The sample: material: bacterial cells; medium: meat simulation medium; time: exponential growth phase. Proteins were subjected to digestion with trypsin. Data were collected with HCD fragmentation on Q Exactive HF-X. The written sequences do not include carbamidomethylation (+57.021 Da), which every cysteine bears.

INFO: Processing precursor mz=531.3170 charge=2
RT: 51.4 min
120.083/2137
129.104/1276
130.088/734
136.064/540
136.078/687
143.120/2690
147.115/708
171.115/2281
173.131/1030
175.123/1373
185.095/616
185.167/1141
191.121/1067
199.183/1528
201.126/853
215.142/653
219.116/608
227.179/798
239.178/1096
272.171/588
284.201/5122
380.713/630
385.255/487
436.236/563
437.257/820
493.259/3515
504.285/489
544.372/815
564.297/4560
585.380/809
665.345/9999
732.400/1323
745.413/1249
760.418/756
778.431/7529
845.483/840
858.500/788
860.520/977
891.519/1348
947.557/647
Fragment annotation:
| m/z | ion |
|---|---|
| 665.345 | y6 |
| 778.431 | y7 |
| 284.201 | b3 |
| 564.297 | y5 |
| 493.259 | y4 |
| 143.120 | a2 |
| 171.115 | b2 |
| 120.083 | imm(F) |
| 199.183 | internal-LI-CO |
| 175.123 | y1 |
| 891.519 | y8 |
| 437.257 | y8-H2O 2+ |
| 227.179 | internal-LI |
| 760.418 | y7-H2O |
| 215.142 | internal-LT |
| 380.713 | y7-H2O 2+ |
| 436.236 | y3 |
Shortlist:
  GLILTAGFNR: 0.99
Modifications: none | Intensity explained: 71% | Observed mass: 1060.619 Da